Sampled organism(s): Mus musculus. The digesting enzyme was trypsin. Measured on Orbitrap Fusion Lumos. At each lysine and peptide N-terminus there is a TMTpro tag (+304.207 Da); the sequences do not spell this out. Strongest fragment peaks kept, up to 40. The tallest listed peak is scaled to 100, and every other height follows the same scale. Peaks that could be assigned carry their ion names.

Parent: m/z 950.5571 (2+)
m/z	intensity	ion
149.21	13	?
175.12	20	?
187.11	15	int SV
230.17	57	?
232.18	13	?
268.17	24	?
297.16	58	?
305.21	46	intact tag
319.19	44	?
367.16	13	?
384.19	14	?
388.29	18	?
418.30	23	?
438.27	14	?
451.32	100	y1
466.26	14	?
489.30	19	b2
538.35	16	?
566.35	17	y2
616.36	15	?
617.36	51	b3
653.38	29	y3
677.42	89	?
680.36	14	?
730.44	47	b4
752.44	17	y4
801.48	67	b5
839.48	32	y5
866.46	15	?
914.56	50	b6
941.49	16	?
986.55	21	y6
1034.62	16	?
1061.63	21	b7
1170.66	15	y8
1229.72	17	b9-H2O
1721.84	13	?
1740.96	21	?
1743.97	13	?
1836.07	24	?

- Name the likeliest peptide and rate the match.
  PSQLALFSVSDK - 99%

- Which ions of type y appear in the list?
  y1, y2, y3, y4, y5, y6 and y8.

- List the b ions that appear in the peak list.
  b2, b3, b4, b5, b6 and b7.

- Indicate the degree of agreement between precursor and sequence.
  Theoretical m/z = 950.5554, thus error = +1.8 ppm.

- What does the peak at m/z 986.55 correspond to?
  m/z 986.55 corresponds to y6, i.e. the last 6 residues (FSVSDK), charge 1+.